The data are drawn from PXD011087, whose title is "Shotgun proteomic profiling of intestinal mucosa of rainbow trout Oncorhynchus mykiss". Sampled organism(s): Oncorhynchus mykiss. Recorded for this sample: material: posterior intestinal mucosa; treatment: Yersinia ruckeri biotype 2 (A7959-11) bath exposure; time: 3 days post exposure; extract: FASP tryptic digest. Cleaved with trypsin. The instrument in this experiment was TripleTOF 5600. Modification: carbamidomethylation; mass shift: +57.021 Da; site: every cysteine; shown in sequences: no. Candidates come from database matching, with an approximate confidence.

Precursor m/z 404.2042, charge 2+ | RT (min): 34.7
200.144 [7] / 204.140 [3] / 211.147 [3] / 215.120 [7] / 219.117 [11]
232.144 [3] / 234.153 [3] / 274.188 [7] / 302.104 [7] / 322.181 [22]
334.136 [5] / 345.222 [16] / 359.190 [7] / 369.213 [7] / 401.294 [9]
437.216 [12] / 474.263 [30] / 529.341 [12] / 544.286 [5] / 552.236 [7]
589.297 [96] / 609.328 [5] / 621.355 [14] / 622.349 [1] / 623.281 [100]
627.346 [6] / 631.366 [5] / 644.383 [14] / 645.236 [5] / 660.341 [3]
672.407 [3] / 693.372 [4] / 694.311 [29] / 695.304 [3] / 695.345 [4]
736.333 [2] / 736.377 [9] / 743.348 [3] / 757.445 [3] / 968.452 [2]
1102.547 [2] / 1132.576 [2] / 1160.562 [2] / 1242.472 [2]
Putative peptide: AFDELGR 0.65; else LAADDFR 0.10; else another sequence or form 0.25
The evidence is split between these peptides.
Neutral mass: 806.394 Da
Interpreted peaks, assuming the first:
- b2, 219.117
- y2, 232.144
- b3, 334.136
- y3, 345.222
- y4, 474.263
- y5, 589.297